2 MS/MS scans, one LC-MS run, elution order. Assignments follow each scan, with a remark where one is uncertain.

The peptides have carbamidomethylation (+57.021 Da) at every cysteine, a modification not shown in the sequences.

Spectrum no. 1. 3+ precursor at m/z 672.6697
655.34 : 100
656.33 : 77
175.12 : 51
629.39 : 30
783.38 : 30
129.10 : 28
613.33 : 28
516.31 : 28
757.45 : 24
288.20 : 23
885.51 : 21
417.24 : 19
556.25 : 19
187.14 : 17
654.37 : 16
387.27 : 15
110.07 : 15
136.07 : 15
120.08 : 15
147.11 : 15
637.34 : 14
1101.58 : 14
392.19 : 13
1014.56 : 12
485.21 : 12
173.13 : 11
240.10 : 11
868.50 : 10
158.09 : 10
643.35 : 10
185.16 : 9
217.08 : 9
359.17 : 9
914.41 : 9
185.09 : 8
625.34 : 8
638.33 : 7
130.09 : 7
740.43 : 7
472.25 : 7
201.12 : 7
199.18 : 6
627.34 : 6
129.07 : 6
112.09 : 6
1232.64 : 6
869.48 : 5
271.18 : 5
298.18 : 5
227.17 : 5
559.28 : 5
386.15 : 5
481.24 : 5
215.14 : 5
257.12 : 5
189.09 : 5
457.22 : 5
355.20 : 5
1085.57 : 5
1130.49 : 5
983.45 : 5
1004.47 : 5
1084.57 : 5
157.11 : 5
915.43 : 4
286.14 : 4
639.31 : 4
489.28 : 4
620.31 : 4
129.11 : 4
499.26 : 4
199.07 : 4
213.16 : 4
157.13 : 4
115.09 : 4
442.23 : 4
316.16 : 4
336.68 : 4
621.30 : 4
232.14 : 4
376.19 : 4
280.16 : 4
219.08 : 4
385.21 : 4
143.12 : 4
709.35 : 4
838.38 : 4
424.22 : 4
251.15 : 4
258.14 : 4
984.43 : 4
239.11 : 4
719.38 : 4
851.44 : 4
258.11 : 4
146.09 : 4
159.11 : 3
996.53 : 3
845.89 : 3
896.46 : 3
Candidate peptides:
1. M[Oxidation]THVAVQMSEQQLVELR via the M+1 peak | high
Share of listed intensity explained: 40%
Precursor neutral mass: 2014.987 Da (M+1 peak)
Identified fragments:
* 175.12 = y1
* 288.20 = y2
* 417.24 = y3
* 516.31 = y4
* 629.39 = y5
* 757.45 = y6
* 885.51 = y7
* 1014.56 = y8
* 1101.58 = y9
* 1232.64 = y10
* 386.15 = b3
* 485.21 = b4
* 556.25 = b5
* 783.38 = b7
* 392.19 = b7^2
* 914.41 = b8
* 1130.49 = b10
* 157.11 = y1-18
* 158.09 = y1-17
* 271.18 = y2-17
* 740.43 = y6-17
* 868.50 = y7-17
* 996.53 = y8-18
* 1084.57 = y9-17
* 185.09 = b2-64
* 719.38 = b7-64
* 983.45 = b9-18
* 984.43 = b9-17
* 457.22 = a4
* 110.07 = imm. H
* 112.09 = imm. R-17
* 129.11 = imm. R
* 1085.57 = y9-17 13C

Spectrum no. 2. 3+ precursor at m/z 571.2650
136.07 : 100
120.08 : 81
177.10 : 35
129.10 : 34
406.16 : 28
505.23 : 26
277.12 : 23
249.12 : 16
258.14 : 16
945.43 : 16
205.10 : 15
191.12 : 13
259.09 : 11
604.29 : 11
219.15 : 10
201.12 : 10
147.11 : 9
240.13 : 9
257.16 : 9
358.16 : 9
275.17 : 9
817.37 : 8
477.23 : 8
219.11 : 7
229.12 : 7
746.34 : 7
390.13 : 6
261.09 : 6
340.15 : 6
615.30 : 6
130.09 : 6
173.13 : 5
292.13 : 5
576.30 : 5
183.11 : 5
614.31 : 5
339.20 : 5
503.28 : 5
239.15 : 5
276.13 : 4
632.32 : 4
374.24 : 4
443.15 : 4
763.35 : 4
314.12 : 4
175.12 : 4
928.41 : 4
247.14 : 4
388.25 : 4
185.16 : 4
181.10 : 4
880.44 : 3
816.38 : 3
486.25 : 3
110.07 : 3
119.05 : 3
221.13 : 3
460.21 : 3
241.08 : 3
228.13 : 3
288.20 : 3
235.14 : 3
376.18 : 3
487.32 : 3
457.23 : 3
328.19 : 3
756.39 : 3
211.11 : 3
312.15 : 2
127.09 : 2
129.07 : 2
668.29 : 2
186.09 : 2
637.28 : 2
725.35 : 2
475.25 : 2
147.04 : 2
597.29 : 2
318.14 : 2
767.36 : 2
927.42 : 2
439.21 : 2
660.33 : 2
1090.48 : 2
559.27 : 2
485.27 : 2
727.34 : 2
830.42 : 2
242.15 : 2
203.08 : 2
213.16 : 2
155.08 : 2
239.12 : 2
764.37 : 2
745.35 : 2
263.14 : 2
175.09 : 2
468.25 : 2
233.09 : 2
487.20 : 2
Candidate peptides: unknown
Precursor neutral mass: 1710.773 Da

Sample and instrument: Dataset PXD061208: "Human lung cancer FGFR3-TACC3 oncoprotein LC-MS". Organism: Homo sapiens. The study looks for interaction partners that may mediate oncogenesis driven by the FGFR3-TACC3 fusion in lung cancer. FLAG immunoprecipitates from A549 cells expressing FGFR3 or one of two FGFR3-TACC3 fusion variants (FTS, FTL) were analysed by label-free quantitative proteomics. Sample details: strain: A549; material: cell lysate immunoprecipitate; extract: anti-FLAG immunoprecipitation. Proteins were proteolysed with trypsin. The peptide ions were fragmented by HCD; the mass spectrometer was Orbitrap Exploris 480.